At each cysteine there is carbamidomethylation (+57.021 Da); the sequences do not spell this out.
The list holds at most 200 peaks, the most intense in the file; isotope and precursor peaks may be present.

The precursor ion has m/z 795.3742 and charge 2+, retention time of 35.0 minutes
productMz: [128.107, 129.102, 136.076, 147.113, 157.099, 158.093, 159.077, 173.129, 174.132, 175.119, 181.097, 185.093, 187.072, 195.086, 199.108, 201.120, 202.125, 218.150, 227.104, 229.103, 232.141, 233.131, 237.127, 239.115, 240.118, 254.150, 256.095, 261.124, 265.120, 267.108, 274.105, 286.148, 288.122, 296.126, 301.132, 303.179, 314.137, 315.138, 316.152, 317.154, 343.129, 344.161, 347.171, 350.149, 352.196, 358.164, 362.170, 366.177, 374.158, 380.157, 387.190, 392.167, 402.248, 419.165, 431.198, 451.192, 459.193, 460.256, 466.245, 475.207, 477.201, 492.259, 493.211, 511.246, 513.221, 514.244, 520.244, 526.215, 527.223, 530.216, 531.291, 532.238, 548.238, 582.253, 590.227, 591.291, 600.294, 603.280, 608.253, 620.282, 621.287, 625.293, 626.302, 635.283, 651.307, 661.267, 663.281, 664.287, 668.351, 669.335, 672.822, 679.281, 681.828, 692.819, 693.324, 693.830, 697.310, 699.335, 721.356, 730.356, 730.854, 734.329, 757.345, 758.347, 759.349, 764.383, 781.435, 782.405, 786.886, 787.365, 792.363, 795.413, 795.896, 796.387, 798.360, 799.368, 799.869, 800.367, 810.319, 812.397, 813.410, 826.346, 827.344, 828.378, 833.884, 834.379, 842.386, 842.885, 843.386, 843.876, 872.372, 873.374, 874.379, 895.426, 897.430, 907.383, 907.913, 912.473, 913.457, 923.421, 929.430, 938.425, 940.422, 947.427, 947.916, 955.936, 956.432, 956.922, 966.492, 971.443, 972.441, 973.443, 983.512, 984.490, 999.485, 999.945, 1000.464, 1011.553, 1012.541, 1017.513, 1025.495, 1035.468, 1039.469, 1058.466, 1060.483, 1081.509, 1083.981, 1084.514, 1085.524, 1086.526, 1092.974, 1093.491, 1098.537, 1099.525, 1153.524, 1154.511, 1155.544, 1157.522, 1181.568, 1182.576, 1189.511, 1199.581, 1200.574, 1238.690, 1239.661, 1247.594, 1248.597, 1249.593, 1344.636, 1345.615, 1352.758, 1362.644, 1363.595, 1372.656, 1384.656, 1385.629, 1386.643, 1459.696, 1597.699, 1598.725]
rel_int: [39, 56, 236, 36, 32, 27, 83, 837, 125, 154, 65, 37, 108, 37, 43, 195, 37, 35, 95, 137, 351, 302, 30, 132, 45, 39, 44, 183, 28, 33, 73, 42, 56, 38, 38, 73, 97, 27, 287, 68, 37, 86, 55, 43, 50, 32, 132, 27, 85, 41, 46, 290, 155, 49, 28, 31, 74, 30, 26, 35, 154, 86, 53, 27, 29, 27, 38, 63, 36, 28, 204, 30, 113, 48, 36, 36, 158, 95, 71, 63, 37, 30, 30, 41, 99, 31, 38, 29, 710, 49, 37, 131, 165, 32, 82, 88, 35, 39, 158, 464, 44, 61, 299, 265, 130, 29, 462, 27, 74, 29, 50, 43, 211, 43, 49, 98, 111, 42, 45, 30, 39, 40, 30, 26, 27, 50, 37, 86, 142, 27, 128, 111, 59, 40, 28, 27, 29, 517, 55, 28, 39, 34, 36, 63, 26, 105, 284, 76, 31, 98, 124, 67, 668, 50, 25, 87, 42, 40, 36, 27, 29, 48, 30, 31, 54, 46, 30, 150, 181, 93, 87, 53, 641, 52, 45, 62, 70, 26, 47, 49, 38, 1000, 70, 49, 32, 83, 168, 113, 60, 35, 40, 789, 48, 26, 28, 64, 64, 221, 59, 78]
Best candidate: MPYTNAMIHEVQR (prob. 0.90)
PTMs: none; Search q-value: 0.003; Protein match: Cytochrome P450 2C54 (Cyp2c54, Q6XVG2); Location: 345-357
Identified fragments:
| m/z | ion |
|---|---|
| 668.351 | y5 |
| 983.512 | y8 |
| 912.473 | y7 |
| 781.435 | y6 |
| 392.167 | b3 |
| 136.076 | imm Y |
| 531.291 | y4 |
| 721.356 | y12-NH3^2+ |
| 402.248 | y3 |
| 175.119 | y1 |
| 229.103 | b2 |
| 362.170 | internal PYT |
| 492.259 | y8^2+ |
| 344.161 | internal PYT-H2O |
| 374.158 | b3-H2O |
| 303.179 | y2 |
| 1344.636 | y11-NH3 |
| 493.211 | b4 |
| 1182.576 | y10-NH3 iso1 |
| 1181.568 | y10-NH3 |
| 672.822 | y11-NH3^2+ |
| 590.227 | b5-NH3 |
| 591.291 | y10-NH3^2+ |
| 475.207 | b4-H2O |
| 966.492 | y8-NH3 |
| 661.267 | b6-NH3 |
| 366.177 | internal HEV |
| 158.093 | y1-NH3 |

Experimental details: The biological source of the sample is Mus musculus. Proteins were subjected to digestion with trypsin. Mass spectrometer Orbitrap Fusion Lumos, fragmentation HCD.